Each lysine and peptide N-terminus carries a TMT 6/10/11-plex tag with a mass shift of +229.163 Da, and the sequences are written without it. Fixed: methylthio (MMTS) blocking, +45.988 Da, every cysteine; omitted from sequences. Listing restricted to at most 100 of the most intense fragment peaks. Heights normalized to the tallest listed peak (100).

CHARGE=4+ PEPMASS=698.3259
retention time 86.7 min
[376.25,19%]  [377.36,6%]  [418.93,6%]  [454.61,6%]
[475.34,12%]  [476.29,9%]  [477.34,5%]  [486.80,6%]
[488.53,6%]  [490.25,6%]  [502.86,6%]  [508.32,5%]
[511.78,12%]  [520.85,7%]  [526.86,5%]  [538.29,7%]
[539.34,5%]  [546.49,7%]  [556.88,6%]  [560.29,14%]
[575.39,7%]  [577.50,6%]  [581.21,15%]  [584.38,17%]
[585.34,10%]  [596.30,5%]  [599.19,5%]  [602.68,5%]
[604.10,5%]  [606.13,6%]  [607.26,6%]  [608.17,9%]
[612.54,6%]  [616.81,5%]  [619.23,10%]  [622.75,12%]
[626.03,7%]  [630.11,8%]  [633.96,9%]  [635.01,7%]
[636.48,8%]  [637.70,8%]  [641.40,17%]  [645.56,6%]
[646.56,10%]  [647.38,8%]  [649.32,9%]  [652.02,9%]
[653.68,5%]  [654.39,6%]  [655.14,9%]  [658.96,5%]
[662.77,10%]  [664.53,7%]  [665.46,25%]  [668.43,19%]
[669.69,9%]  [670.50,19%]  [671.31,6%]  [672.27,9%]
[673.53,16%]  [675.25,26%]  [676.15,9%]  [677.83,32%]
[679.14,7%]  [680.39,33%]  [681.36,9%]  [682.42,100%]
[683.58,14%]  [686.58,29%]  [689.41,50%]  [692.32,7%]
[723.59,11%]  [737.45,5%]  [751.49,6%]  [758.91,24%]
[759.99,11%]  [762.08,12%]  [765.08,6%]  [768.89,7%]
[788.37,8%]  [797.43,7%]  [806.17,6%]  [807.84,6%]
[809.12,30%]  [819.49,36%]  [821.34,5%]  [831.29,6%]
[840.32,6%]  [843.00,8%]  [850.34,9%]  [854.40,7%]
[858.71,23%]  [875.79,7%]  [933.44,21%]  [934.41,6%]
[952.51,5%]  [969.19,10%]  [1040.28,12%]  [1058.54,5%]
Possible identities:
1. GFM[Oxidation]TN[Deamidated]GADIDECKVIHDVCR: 95%
Modified residues: oxidation on M3 and deamidation on N5
Elemental formula: C110[13C]8H190N28[15N]2O37S5
Theoretical neutral mass: 2789.2721 Da
Mass error: +0.9 ppm
Cleavages seen: 11 of 19
Neutral mass: 2789.274 Da
Fragment annotation: y4 538.29, b3 581.21, y13³⁺ or y8²⁺ 622.75, y14³⁺ 646.56, y5 675.25, y5 M+1 676.15, b4 682.42, b4 M+1 683.58, y10²⁺ 762.08, y6 788.37, b5 797.43, y11²⁺ 819.49, b6 854.40, y13²⁺ 933.44, y14²⁺ 969.19, b8 1040.28

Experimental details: Sample origin: Homo sapiens. Digestion was done with trypsin. MS instrument: Orbitrap Fusion Lumos | fragmentation: CID. Fragment masses are of low resolution, good to about 0.5 m/z.